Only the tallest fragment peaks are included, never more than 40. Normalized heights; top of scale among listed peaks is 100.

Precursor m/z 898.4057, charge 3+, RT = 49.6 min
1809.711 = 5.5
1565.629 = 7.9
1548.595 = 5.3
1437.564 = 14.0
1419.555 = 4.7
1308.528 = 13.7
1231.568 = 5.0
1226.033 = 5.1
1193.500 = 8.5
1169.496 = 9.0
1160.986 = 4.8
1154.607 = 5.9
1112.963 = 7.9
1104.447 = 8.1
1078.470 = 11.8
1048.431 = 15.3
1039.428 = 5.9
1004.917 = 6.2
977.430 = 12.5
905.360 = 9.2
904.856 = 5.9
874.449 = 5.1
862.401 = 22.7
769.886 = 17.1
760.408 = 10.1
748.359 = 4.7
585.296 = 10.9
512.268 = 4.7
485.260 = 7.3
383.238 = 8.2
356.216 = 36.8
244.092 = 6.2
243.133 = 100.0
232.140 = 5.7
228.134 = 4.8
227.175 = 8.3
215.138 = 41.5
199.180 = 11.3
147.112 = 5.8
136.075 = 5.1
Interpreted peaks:
  243.133 b2
  215.138 a2
  356.216 b3
  862.401 y8
  1048.431 y19++
  1437.564 y13
  1308.528 y12
  977.430 y9
  1078.470 y10
  199.180 internal IL-CO
  585.296 y5
  905.360 y16++ 13C
  1169.496 y21++
  1193.500 y11
  227.175 internal IL
  383.238 y3
  1104.447 y20-NH3++
  1565.629 y14
  1112.963 y20++
  485.260 internal EILE
  1004.917 y18++
  244.092 internal NE
  904.856 y16++
  1039.428 y19-H2O++
  147.112 y1
  1548.595 y14-NH3
  1226.033 y22++
  136.075 imm Y
  1160.986 y21-NH3++
  228.134 internal LN
  1419.555 y13-H2O
  748.359 y6
Peptide: IEILESSLNEQEDDTDGGYSDHVK [0.99]
Modified residues: none | Molecular formula: C112H173N29O48 | Calculated mass: 2692.1988 Da | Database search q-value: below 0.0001 | Precursor neutral mass: 2692.195 Da

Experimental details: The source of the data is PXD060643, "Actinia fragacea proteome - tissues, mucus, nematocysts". In terms of species, the sample is from Actinia fragacea. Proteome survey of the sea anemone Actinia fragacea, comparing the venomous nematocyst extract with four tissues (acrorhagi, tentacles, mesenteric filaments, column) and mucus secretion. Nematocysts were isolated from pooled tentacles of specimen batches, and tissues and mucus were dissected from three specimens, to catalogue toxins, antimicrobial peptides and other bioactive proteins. The sample: material: nematocysts; extract: SDT buffer protein extract, trypsin digest. Proteolytic enzyme: trypsin. MS used: Q Exactive HF.